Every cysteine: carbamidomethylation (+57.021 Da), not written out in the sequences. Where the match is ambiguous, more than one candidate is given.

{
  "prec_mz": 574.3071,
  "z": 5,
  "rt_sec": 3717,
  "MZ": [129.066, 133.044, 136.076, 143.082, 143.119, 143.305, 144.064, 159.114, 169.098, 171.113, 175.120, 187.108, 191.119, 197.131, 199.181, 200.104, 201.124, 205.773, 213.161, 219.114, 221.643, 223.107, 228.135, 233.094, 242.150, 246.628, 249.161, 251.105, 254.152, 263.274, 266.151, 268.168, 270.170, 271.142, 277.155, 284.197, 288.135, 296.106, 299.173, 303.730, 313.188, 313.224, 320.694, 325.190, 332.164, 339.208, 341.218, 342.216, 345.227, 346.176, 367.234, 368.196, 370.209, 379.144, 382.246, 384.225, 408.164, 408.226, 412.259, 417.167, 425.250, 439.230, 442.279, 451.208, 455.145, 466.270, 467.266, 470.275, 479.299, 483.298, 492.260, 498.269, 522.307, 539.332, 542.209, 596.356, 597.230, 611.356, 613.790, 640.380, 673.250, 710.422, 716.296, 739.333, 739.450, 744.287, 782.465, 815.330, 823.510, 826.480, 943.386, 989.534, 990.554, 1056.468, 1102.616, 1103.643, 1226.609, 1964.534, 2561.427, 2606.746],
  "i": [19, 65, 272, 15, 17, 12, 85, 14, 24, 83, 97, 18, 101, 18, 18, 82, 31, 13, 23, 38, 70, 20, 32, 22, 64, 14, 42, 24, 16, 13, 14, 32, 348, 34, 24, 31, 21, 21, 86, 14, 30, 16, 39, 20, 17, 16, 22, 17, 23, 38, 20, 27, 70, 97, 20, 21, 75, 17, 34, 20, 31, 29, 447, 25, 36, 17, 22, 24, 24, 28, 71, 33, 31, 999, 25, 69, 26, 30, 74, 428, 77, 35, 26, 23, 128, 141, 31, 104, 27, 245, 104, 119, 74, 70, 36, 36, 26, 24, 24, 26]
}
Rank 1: AFCYMAAQLLGAVAGAAVLYSVTPPAVR (prob. 99%)
Calculated mass: 2866.4874 Da
Share of listed intensity explained: 76%
Cleavages seen: 15 of 27
Species: Homo sapiens
Order not fixed by the main ion series: A1-F2, L10-Y20, A26-V27
Fragment annotation: 129.066 internal GA | 133.044 C(cam) immonium | 136.076 Y immonium | 143.082 internal AA | 143.119 internal LG-CO | 159.114 internal SV-CO | 169.098 internal PA | 171.113 internal LG | 175.120 y1 | 187.108 internal SV | 191.119 a2 | 200.104 internal AQ | 201.124 internal VT | 213.161 internal VL | 219.114 b2 | 221.643 y4++ | 223.107 internal YS-CO | 228.135 internal GAV | 233.094 internal YS-H2O | 242.150 internal QL | 249.161 internal LY-CO | 251.105 internal YS | 266.151 internal PPA | 268.168 internal PAV | 270.170 y5++ | 271.142 internal AAQ | 277.155 internal LY | 284.197 internal LLG | 299.173 internal GAVA | 313.188 internal AQL | 320.694 y6++ | 341.218 internal LGAV | 345.227 y3 | 379.144 b3 | 384.225 internal AAQL | 412.259 internal QLLG | 425.250 y4-NH3 | 442.279 y4 | 455.145 internal CYM | 522.307 y5-NH3 | 539.332 y5 | 542.209 b4 | 640.380 y6 | 673.250 b5 | 716.296 a6 | 739.450 y7 | 744.287 b6 | 815.330 b7 | 826.480 y8 | 943.386 b8 | 1056.468 b9

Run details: The sample was obtained from Homo sapiens. Sample conditions: material: lens fiber cells; extract: urea-insoluble fraction. Proteins were subjected to digestion with trypsin. Spectra from Q Exactive, fragmentation method HCD.